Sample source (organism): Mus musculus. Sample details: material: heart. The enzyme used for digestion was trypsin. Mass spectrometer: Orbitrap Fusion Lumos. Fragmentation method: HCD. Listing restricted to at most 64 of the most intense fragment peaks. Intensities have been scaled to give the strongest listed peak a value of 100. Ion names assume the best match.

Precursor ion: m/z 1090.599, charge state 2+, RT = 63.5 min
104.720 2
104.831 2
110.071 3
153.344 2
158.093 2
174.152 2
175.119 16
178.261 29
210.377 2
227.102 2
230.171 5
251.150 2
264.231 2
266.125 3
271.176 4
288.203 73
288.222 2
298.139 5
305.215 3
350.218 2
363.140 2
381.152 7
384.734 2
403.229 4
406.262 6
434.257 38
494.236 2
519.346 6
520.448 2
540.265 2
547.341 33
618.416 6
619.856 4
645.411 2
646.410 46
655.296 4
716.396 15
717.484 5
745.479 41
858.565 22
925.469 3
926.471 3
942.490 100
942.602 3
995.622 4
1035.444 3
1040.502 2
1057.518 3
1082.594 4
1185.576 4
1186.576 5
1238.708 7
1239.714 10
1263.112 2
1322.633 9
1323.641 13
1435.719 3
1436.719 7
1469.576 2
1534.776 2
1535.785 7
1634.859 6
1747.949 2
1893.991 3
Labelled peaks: y1 at 175.12, y2 at 288.20, y3 at 403.23, y6 at 716.40, y8 at 942.49, y9 at 1057.52, y10 at 1185.58, y11 at 1322.63, y12 at 1435.72, y13 at 1534.78, b1 at 434.26, b2 at 547.34, b3 at 646.41, b4 at 745.48, b5 at 858.57, b6 at 995.62, b8 at 1238.71, b8^2+ at 619.86, y1-NH3 at 158.09, y2-NH3 at 271.18, y8-NH3 at 925.47, a1 at 406.26, a2 at 519.35, a3 at 618.42, a4 at 717.48, internal PE at 227.10, internal IH at 251.15, internal HQ at 266.13, internal PEA at 298.14, internal VIH at 350.22, internal HQD at 381.15, internal IHQD at 494.24, internal PEALE at 540.27, internal PEALED at 655.30, imm(H) at 110.07, whole tag at 305.22, y10 isotope at 1186.58, b8 isotope at 1239.71, y11 isotope at 1323.64
Proposed peptides:
* (+304.21)-EIVVIHQDPEALEDIR (99%)
PTMs: a TMTpro tag on the N-terminus | Molecular formula: C90[13C]7H159N23[15N]2O31 | Matched intensity: 84% | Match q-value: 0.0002 | Observed mass: 2179.183 Da | Residues the ladder does not order: P9-E10, A11-E13